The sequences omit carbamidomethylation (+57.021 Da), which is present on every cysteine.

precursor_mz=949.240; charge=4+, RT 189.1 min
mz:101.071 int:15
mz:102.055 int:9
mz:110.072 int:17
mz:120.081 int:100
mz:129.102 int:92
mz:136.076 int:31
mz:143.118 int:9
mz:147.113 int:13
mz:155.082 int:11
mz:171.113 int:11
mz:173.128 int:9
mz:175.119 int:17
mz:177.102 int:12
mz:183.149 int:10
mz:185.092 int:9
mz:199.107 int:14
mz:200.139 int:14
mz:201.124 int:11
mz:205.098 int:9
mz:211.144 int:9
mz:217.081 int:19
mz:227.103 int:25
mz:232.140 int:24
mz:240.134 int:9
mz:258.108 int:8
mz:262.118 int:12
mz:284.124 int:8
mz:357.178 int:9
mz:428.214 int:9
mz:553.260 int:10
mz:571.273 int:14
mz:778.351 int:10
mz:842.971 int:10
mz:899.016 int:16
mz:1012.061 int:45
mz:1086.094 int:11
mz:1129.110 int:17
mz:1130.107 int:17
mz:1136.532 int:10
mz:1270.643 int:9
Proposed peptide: SELGTTPSGGGFFQGISFPEISTRPPLGSTELQAAKK isolated at M+1 (toss-up, 45%); alternatively SELGTTPSGGGFFQ(+0.98)GISFPEISTRPPLGSTELQAAKK (long shot, 15%)
Assignments (top candidate):
mz:101.071 int:15 imm(Q)
mz:102.055 int:9 imm(E)
mz:110.072 int:17 ?
mz:120.081 int:100 imm(F)
mz:129.102 int:92 y1-H2O
mz:136.076 int:31 ?
mz:143.118 int:9 ?
mz:147.113 int:13 y1
mz:155.082 int:11 ?
mz:171.113 int:11 ?
mz:173.128 int:9 ?
mz:175.119 int:17 ?
mz:177.102 int:12 ?
mz:183.149 int:10 ?
mz:185.092 int:9 ?
mz:199.107 int:14 ?
mz:200.139 int:14 ?
mz:201.124 int:11 ?
mz:205.098 int:9 ?
mz:211.144 int:9 ?
mz:217.081 int:19 b2
mz:227.103 int:25 ?
mz:232.140 int:24 ?
mz:240.134 int:9 ?
mz:258.108 int:8 ?
mz:262.118 int:12 int GGF
mz:284.124 int:8 ?
mz:357.178 int:9 int GTTP
mz:428.214 int:9 ?
mz:553.260 int:10 ?
mz:571.273 int:14 b6-H2O
mz:778.351 int:10 ?
mz:842.971 int:10 ?
mz:899.016 int:16 y17++
mz:1012.061 int:45 y19++
mz:1086.094 int:11 ?
mz:1129.110 int:17 y21++
mz:1130.107 int:17 ?
mz:1136.532 int:10 ?
mz:1270.643 int:9 ?

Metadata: The biological source of the sample is Homo sapiens. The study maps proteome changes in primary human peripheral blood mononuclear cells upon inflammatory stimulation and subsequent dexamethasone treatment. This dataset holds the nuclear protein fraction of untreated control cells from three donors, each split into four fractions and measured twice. The sample: material: peripheral blood mononuclear cells; treatment: untreated control; extract: nuclear proteins; method: Q Exactive LC-MS/MS. The fragments were produced by HCD.